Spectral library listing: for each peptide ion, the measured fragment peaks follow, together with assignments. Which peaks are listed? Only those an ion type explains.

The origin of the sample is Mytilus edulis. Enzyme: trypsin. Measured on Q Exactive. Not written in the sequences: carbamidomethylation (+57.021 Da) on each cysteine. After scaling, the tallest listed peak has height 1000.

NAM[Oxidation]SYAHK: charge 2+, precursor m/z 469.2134
84.081	583 (imm. K-NH3)
110.072	847 (imm. H)
129.102	519 (y1-H2O)
130.087	159 (y1-NH3)
147.113	441 (y1)
158.093	846 (a2)
186.088	284 (b2)
266.161	251 (y2-H2O)
284.172	663 (y2)
376.677	195 (y6^2+)
605.306	1000 (y5)
688.341	223 (y6-CH4SO)
752.340	176 (y6)
Probability: 0.95

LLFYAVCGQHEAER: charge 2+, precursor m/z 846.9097
120.080	277 (imm. F)
136.075	163 (imm. Y)
175.118	163 (y1)
199.180	358 (a2)
227.174	465 (b2)
235.105	77 (internal YA)
261.156	138 (internal LF)
283.144	252 (internal FY-CO)
311.138	217 (internal FY)
374.242	227 (b3)
375.197	123 (y3)
382.173	281 (internal FYA)
424.224	38 (internal LFY)
493.707	125 (y8^2+)
495.259	39 (internal LFYA)
504.240	52 (y4)
543.244	149 (y9^2+)
578.763	108 (y10^2+)
641.302	178 (y5)
660.290	143 (y11^2+)
733.830	148 (y12^2+)
769.362	45 (y6)
826.375	402 (y7)
969.389	101 (y8-NH3)
986.405	936 (y8)
1085.474	765 (y9)
1156.510	1000 (y10)
1319.573	540 (y11)
1466.650	349 (y12)
Probability: 0.99

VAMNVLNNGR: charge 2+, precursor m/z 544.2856
86.097	1000 (imm. L/I)
87.055	198 (imm. N)
104.053	157 (imm. M)
112.087	71 (imm. R-NH3)
143.117	131 (a2)
158.091	79 (y1-NH3)
171.112	164 (b2)
175.118	307 (y1)
460.222	109 (y4)
573.307	308 (y5)
628.342	81 (b6)
672.378	102 (y6)
786.416	176 (y7)
917.463	115 (y8)
Probability: 0.99

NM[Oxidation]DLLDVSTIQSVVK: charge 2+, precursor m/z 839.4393
129.102	248 (y1-H2O)
130.086	53 (y1-NH3)
147.112	192 (y1)
198.087	152 (b2-CH4SO)
201.123	168 (internal DL-CO)
229.117	69 (internal DL)
242.150	64 (internal IQ)
245.058	148 (b2-NH3)
246.181	68 (y2)
262.086	564 (b2)
263.069	116 (internal M[Oxidation]D)
313.114	180 (b3-CH4SO)
360.085	229 (b3-NH3)
376.152	151 (internal M[Oxidation]DL)
377.112	1000 (b3)
430.228	50 (internal STIQ)
432.280	245 (y4)
462.201	204 (a4)
473.169	65 (b4-NH3)
490.195	389 (b4)
543.310	75 (y5-NH3)
560.344	229 (y5)
673.424	125 (y6)
774.474	164 (y7)
817.375	48 (b7)
861.504	646 (y8)
960.578	339 (y9)
1075.605	708 (y10)
1188.685	667 (y11)
1301.763	172 (y12)
1416.789	184 (y13)
Probability: 0.99

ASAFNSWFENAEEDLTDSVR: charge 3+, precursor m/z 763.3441
158.092	95 (y1-NH3)
159.091	205 (imm. W)
175.118	269 (y1)
186.087	59 (internal NA)
191.117	98 (internal AF-CO)
201.085	50 (internal AE)
201.123	240 (internal DL-CO)
212.102	219 (b3-H2O)
219.113	55 (internal AF)
229.117	146 (internal DL)
230.113	53 (b3)
249.122	55 (internal FE-CO)
274.117	102 (internal SW)
274.186	51 (y2)
277.117	138 (internal FE)
297.119	51 (internal ENA-H2O)
315.129	133 (internal ENA)
361.218	753 (y3)
388.158	56 (internal NSW)
391.160	55 (internal FEN)
462.196	103 (internal FENA)
476.245	472 (y4)
560.268	49 (y5-NH3)
577.292	1000 (y5)
690.377	702 (y6)
747.314	111 (b7-NH3)
805.403	850 (y7)
934.445	945 (y8)
1045.475	222 (y9-H2O)
1063.485	574 (y9)
1134.522	197 (y10)
1231.544	56 (y11-NH3)
1248.576	190 (y11)
1377.613	127 (y12)
Probability: 0.99